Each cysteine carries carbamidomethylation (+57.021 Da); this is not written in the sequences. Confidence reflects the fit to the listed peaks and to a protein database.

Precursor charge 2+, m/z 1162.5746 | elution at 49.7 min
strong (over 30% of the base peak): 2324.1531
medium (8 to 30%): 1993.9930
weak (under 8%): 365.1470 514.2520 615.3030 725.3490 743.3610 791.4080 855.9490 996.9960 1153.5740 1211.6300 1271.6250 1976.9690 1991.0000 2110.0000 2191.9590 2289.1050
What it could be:
- ITDPSTQPSIMSYLNSPTFPK [90%]
Modified residues: none
Molecular formula: C104H162N24O34S
Precursor mass error: -2.6 ppm
Cleavages seen: 5 of 20
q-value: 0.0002
Protein's organism: Flavobacterium johnsoniae
Peaks accounted for: 514.2520 (b5) | 615.3030 (b6) | 725.3490 (b7-H2O) | 743.3610 (b7) | 791.4080 (y14^2) | 1153.5740 (y10) | 1976.9690 (y18-H2O) | 2110.0000 (y19) | 2324.1531 (parent)

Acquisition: Biological source: Flavobacterium johnsoniae. The peptides come from proteins digested with trypsin. The mass spectrometer was timsTOF Pro.